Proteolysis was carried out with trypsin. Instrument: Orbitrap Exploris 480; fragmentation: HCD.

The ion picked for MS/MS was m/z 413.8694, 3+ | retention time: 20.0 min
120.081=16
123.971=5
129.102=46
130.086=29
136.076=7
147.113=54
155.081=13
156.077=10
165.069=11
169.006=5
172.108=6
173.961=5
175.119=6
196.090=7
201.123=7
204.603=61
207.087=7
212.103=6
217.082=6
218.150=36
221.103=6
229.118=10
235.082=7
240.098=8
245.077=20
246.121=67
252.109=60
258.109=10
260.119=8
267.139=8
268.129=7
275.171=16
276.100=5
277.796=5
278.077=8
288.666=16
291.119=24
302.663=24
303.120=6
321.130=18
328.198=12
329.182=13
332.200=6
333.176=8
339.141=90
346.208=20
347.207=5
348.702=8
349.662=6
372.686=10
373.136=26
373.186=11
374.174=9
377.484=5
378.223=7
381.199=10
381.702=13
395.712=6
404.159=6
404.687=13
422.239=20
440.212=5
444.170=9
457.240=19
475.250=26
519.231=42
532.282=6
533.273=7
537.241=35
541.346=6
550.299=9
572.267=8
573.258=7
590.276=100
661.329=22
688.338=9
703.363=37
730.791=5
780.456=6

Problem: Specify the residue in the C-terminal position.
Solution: It is lysine (K).

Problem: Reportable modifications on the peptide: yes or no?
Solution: No reportable modification.

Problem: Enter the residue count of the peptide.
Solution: Peptide length = 11 residues.

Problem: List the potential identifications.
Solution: HNSPTLDEQAK
How sure: 99%

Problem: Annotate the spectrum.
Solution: y1-H2O = 129.10; y1-NH3 = 130.09; y1 = 147.11; y2-NH3 = 201.12; int(DE-CO) = 217.08; y2 = 218.15; int(LD) = 229.12; b2-NH3 = 235.08; int(EQ-H2O) = 240.10; int(DE) = 245.08; b2 = 252.11; int(EQ) = 258.11; b5-H2O(2+) = 260.12; b3-H2O = 321.13; y3-H2O = 328.20; y3-NH3 = 329.18; b3 = 339.14; y3 = 346.21; int(DEQ) = 373.14; b7-H2O(2+) = 374.17; int(DEQA) = 444.17; y4-H2O = 457.24; y4 = 475.25; b5-H2O = 519.23; b5 = 537.24; y5-H2O = 572.27; y5 = 590.28; y6 = 703.36

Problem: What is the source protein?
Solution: Glycine cleavage system P protein (AXG93_1062s1130, A0A176W5Y8), residues 87 to 97.